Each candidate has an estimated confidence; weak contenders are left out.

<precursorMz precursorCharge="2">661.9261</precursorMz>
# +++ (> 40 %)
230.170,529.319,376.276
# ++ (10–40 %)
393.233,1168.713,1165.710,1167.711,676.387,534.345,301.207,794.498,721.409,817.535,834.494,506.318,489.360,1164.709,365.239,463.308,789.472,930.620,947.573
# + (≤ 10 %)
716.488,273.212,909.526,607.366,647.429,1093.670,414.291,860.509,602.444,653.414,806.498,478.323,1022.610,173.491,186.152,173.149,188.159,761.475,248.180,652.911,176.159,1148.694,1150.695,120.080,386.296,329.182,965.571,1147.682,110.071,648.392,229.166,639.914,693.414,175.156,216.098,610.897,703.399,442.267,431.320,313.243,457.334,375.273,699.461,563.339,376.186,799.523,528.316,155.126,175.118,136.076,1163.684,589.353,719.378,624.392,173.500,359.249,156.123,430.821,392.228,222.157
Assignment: [+229.1629]-YITNLLK[+229.1629]
Estimated probability: 0.98
Competing matches: none
Mods: a TMT 6/10/11-plex tag on the N-terminus and a TMT 6/10/11-plex tag on K7
Elemental formula: C57[13C]8H109N11[15N]2O15
Theoretical neutral mass: 1321.8375 Da
Precursor mass error: +0.1 ppm
Intensity explained: 47%
Bonds covered: 6 of 6
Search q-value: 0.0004
Stretches of unproven order: none
Matched peaks:
* 230.170 = tag ion
* 376.276 = y1
* 393.233 = b1
* 721.409 = b4
* 817.535 = y5
* 834.494 = b5
* 506.318 = b2
* 489.360 = y2
* 365.239 = a1
* 930.620 = y6
* 947.573 = b6
* 716.488 = y4
* 607.366 = b3
* 602.444 = y3
* 653.414 = precursor-NH3^2+
* 806.498 = a5
* 478.323 = a2
* 329.182 = int(ITN)
* 693.414 = a4
* 703.399 = b4-H2O
* 442.267 = int(ITNL)
* 699.461 = y4-NH3
* 799.523 = y5-H2O
* 136.076 = Y immonium
* 589.353 = b3-H2O
* 359.249 = y1-NH3
Probably mixed in: [+229.1629]-ALDFIASK[+229.1629] (2+), giving b2 414.291, y2 463.308, b3 529.319, y3 534.345, y4 647.429, b4 676.387, b5 789.472, y5 794.498, b6 860.509, y6 909.526, y7 1022.610

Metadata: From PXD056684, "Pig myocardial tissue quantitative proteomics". The sample derives from Sus scrofa domesticus. Conditions of this sample: strain: Large White; material: myocardial tissue. The proteins were cleaved with trypsin. Acquisition: HCD on Orbitrap Fusion.